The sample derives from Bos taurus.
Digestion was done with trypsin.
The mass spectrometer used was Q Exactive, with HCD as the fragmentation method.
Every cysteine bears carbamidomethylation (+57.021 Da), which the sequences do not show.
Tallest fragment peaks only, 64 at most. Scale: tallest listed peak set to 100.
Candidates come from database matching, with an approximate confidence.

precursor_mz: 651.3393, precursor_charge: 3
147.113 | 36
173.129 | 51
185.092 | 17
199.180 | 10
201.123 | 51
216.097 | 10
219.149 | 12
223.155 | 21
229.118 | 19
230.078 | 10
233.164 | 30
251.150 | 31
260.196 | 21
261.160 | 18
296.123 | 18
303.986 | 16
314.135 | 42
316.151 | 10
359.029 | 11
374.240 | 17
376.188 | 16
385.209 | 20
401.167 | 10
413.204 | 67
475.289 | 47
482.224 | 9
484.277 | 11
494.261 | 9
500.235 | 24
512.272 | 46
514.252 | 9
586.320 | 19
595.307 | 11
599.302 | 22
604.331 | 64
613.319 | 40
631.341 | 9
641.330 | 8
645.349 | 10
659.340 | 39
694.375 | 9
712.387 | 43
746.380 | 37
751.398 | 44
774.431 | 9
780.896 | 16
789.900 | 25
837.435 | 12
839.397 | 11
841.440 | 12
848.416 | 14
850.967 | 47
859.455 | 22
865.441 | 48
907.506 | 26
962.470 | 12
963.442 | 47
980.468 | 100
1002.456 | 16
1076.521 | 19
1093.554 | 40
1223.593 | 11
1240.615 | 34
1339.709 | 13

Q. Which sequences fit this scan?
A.
#1 ISPSEVVFLDNFETNLK	0.99

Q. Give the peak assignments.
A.
- y(1), 147.113
- a(2), 173.129
- internal-SP, 185.092
- b(2), 201.123
- internal-TN, 216.097
- internal-EV, 229.118
- internal-DN, 230.078
- internal-FL-CO, 233.164
- y(2), 260.196
- internal-FL, 261.160
- internal-PSE-H2O, 296.123
- internal-PSE, 314.135
- internal-SEV, 316.151
- y(3), 374.240
- internal-FLD, 376.188
- b(4), 385.209
- internal-SPSE, 401.167
- internal-PSEV, 413.204
- y(4), 475.289
- y(8)-NH3++, 482.224
- internal-PSEVV, 512.272
- b(5), 514.252
- y(5)-H2O, 586.320
- b(6)-H2O, 595.307
- y(5), 604.331
- b(6), 613.319
- internal-PSEVVF, 659.340
- b(7)-H2O, 694.375
- b(7), 712.387
- y(6), 751.398
- b(8)-H2O, 841.440
- y(7)-NH3, 848.416
- b(8), 859.455
- y(7), 865.441
- y(8)-NH3, 963.442
- y(8), 980.468
- y(9)-NH3, 1076.521
- y(9), 1093.554
- y(10)-NH3, 1223.593
- y(10), 1240.615

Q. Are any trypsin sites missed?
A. None.

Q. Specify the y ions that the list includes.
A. y1, y2, y3, y4, y5, y6, y7, y8, y9 and y10.

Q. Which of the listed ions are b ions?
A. b2, b4, b5, b6, b7 and b8.

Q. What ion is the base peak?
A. The signal at m/z 980.468 corresponds to y(8), namely the last 8 residues (DNFETNLK), charge 1+.